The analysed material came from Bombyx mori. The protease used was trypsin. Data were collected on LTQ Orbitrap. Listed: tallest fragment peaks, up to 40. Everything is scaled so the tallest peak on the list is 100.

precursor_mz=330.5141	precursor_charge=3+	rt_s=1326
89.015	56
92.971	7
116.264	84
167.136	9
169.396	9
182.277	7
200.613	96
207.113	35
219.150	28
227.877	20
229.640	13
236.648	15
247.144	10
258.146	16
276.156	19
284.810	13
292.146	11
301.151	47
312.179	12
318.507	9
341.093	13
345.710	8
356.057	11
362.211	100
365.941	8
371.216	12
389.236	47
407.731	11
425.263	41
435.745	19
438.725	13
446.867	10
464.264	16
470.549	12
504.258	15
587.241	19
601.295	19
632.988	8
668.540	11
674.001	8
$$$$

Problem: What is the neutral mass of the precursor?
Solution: A neutral mass of 988.520 Da follows from (m/z − 1.00728) × 3.

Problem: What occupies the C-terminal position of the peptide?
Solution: Lysine [K].

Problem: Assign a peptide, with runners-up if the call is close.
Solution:
1. IRDTN(deam)IEK: fairly confident, 95%

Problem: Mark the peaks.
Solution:
ion	m/z
y2-18	258.146
y2	276.156
b5-18^2+	292.146
b5^2+	301.151
y3	389.236
y7^2+	438.725
b5	601.295

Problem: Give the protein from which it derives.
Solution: Apolipophorins (A0A8R2AHC4), residues 1590 to 1597; it is shared, with other genes numbering 2.

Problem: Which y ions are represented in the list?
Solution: y2, y3 and y7.